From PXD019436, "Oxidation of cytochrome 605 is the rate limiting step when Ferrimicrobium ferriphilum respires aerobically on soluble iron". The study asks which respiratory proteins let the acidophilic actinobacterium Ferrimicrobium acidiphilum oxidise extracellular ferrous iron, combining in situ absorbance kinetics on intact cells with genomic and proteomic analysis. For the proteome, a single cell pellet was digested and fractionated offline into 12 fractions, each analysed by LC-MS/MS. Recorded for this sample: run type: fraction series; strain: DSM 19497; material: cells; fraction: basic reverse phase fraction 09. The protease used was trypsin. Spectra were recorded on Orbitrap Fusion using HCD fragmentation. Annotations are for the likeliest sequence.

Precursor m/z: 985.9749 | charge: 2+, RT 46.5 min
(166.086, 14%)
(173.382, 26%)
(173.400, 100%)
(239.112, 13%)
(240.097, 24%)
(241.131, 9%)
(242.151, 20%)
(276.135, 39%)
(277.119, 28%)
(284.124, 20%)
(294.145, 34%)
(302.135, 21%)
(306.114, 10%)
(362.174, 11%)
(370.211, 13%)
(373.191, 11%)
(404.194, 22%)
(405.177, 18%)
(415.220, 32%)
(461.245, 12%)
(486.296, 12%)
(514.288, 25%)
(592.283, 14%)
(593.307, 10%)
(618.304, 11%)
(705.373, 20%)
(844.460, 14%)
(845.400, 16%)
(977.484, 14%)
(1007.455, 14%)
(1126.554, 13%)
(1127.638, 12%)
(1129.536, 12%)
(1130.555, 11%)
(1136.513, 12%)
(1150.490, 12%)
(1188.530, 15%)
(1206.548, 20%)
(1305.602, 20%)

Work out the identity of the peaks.
166.086 -> y1; 294.145 -> y2; 1126.554 -> y9; 302.135 -> b3; 415.220 -> b4; 514.288 -> b5; 845.400 -> b8; 1206.548 -> b11; 1305.602 -> b12; 276.135 -> y2-H2O; 277.119 -> y2-NH3; 404.194 -> y3-H2O; 405.177 -> y3-NH3; 284.124 -> b3-H2O; 1188.530 -> b11-H2O; 486.296 -> a5; 362.174 -> internal-PTY; 370.211 -> internal-LQQ; 373.191 -> internal-MLQ; 592.283 -> internal-PTYVM

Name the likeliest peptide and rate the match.
1. ATELVESDPTYVMLQQF (99%)

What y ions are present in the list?
y1, y2 and y9.

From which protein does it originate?
Cysteine synthase (cysK1, A0A0D8FRU4), residues 129 to 145.

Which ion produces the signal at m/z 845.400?
That's b8 at m/z 845.400, in other words the first 8 residues (ATELVESD), charge 1+.